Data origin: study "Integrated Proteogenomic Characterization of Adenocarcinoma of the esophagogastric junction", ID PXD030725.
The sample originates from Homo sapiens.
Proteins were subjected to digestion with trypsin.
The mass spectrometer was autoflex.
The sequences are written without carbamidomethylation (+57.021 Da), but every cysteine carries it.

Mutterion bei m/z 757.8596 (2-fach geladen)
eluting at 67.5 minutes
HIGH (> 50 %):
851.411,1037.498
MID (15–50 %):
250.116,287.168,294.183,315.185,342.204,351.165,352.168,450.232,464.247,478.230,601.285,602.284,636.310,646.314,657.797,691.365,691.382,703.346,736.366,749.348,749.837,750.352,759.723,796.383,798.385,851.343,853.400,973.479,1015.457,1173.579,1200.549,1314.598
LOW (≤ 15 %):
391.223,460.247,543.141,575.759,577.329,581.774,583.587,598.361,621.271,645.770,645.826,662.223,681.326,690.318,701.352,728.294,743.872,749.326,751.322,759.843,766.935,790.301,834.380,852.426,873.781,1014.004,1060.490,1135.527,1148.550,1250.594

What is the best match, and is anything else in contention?
SLNYWCNLLGM(+15.99)K - 0.99

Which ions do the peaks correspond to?
y3 +GM(+15.99)K 351.165, y4 +L 464.247, y5 +L 577.329, y6 +N 691.382, y7 +C 851.411, y8 +W 1037.498, y9 +Y 1200.549, y10 +N 1314.598, y10^2 657.797, b4 478.230, y7-17 834.380, y10-64 1250.594, a3 287.168, a4 450.232, prec-17^2 749.348